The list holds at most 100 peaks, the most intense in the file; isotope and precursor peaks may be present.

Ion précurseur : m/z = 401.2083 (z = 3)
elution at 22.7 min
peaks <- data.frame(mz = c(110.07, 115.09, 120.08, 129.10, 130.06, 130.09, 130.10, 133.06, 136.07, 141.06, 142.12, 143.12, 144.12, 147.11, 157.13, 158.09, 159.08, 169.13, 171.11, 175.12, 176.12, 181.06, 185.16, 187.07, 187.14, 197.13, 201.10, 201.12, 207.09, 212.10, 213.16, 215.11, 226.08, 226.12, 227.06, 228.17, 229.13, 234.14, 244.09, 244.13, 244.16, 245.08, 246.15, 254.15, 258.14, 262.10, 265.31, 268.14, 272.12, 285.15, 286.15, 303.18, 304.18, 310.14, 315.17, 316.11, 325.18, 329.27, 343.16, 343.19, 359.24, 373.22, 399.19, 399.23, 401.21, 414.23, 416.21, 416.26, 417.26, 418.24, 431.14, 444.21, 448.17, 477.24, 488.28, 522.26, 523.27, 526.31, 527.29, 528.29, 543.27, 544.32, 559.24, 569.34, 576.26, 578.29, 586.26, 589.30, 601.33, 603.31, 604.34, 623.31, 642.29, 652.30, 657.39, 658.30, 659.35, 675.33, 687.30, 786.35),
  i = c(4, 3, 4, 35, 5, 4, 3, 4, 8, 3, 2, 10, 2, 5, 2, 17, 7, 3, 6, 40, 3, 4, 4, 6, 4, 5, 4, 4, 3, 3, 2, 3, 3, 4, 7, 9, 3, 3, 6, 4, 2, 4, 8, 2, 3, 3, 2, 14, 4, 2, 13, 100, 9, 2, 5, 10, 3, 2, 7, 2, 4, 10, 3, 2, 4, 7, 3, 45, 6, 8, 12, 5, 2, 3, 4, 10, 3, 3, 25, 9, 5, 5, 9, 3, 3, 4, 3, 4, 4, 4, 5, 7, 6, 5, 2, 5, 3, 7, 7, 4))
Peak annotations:
m/z 175.12: y1
m/z 246.15: y2
m/z 303.18: y3
m/z 416.26: y4
m/z 544.32: y5
m/z 659.35: y6
m/z 228.17: b2
m/z 343.19: b3
m/z 414.23: b4
m/z 543.27: b5
m/z 658.30: b6
m/z 786.35: b7
m/z 158.09: y1-NH3
m/z 229.13: y2-NH3
m/z 286.15: y3-NH3
m/z 399.23: y4-NH3
m/z 527.29: y5-NH3
m/z 325.18: b3-H2O
m/z 143.12: int. LG-CO
m/z 159.08: int. DA-CO
m/z 171.11: int. LG
m/z 187.07: int. DA
m/z 227.06: int. ED-H2O
m/z 244.09: int. DQ
m/z 244.13: int. KD
m/z 245.08: int. ED
m/z 315.17: int. KDA
m/z 316.11: int. DAE
m/z 431.14: int. DAED
m/z 444.21: int. KDAE
m/z 144.12: int. LG-CO isotope
m/z 176.12: y1 isotope
m/z 304.18: y3 isotope
m/z 417.26: y4 isotope
m/z 528.29: y5-NH3 isotope
Call: VKDAEDQLGAR
Confidence in the match: very high
Competing matches: none close
PTMs: none
Calculated monoisotopic mass: 1200.6099 Da
Mass error: -5.6 ppm
Intensity explained: 57%
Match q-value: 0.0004

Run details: The proteins were cleaved with trypsin. Which instrument and fragmentation? Orbitrap Fusion Lumos and HCD.